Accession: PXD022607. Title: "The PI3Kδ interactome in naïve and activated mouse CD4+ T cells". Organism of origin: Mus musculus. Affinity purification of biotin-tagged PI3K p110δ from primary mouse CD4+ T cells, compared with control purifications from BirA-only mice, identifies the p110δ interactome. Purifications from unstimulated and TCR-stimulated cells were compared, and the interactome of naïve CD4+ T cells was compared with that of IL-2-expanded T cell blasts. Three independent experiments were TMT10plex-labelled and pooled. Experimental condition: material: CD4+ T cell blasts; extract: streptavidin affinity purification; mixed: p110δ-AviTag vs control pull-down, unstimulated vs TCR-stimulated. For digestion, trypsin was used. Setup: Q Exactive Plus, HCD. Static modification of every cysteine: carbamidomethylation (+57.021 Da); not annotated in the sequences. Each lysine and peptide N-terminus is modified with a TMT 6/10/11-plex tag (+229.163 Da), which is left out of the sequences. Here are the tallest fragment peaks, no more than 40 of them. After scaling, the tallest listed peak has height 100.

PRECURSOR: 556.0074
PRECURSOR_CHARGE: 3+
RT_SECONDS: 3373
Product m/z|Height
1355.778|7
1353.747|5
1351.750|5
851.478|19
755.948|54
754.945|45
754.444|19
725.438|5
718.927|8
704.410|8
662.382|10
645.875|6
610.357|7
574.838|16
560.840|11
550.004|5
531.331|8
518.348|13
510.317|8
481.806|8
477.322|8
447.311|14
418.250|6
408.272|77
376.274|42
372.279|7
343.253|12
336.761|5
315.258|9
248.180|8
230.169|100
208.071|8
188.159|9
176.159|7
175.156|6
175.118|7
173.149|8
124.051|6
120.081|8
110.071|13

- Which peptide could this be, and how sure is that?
  IKDFGEAAK (99%)

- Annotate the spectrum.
  230.169 [whole tag], 408.272 [b3²⁺], 376.274 [y1], 851.478 [y6], 574.838 [b6²⁺], 447.311 [y2], 518.348 [y3], 343.253 [b1], 662.382 [y8²⁺], 315.258 [a1], 120.081 [Imm-F], 510.317 [b5²⁺], 481.806 [b4²⁺], 704.410 [y5], 610.357 [b7²⁺], 645.875 [b8²⁺], 550.004 [precursor-H2O³⁺]

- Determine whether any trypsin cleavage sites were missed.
  The chain stayed uncut after K2, which makes 1.

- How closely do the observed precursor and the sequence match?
  By calculation the m/z is 556.0096, which means an error of -4.0 ppm.

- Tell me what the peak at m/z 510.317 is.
  For m/z 510.317, the assignment is b5²⁺: the first 5 residues (IKDFG), charge 2+.

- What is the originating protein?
  Serine/threonine-protein phosphatase 1 regulatory subunit 10 (Ppp1r10, Q80W00), residues 426 to 434.